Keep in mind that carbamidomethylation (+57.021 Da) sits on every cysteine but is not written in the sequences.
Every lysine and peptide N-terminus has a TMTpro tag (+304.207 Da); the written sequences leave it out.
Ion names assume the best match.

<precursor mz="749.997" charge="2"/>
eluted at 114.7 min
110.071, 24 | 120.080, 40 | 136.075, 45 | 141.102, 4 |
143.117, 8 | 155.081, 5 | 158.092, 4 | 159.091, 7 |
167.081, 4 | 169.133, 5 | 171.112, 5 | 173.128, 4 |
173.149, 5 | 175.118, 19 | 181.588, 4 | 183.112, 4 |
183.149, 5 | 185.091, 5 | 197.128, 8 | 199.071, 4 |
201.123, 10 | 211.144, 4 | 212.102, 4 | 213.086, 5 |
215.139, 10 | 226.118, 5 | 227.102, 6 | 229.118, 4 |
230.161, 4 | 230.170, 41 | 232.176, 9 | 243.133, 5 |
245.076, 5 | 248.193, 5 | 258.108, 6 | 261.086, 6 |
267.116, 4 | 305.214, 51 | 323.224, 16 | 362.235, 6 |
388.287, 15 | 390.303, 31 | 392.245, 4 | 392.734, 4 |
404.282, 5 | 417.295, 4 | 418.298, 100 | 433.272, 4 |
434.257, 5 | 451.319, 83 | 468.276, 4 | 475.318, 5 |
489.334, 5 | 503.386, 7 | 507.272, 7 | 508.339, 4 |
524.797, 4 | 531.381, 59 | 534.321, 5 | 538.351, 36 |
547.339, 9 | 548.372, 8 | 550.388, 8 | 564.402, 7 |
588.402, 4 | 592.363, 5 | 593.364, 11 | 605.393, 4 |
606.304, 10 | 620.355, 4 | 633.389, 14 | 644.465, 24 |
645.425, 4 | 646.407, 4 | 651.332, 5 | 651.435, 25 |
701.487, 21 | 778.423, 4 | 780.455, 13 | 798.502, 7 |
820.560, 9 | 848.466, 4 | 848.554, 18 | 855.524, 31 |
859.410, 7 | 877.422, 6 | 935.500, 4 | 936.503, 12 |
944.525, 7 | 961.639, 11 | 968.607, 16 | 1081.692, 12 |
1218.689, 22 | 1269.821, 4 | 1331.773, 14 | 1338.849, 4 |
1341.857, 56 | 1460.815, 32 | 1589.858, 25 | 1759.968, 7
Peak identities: 451.32 [y1], 538.35 [y2], 651.44 [y3], 798.50 [y4], 855.52 [y5], 968.61 [y6], 1081.69 [y7], 418.30 [b1], 531.38 [b2], 644.47 [b3], 701.49 [b4], 848.55 [b5], 961.64 [b6], 390.30 [a1], 503.39 [a2], 820.56 [a5], 143.12 [internal-IG-28], 171.11 [internal-IG], 173.13 [internal-IS-28], 183.11 [internal-IS-18], 201.12 [internal-IS], 120.08 [Imm-F], 305.21 [whole tag]
Candidates:
- LIIGFISK (firm)
Elemental formula: C60[13C]14H125N11[15N]4O16; Calculated monoisotopic mass: 1497.9780 Da; Bond coverage: 7 of 7; Protein: Signal transducer and transcription activator 6 (Stat6, P52633); Location: 537-544; Precursor neutral mass: 1497.979 Da; Order not shown by the fragments: none

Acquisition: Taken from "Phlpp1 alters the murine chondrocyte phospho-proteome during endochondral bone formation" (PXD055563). Sample source (organism): Mus musculus. Sample details: material: chondrocytes; extract: total protein (unenriched); fraction: 09. The protein sample was treated with trypsin for digestion. Acquired on Orbitrap Fusion Lumos.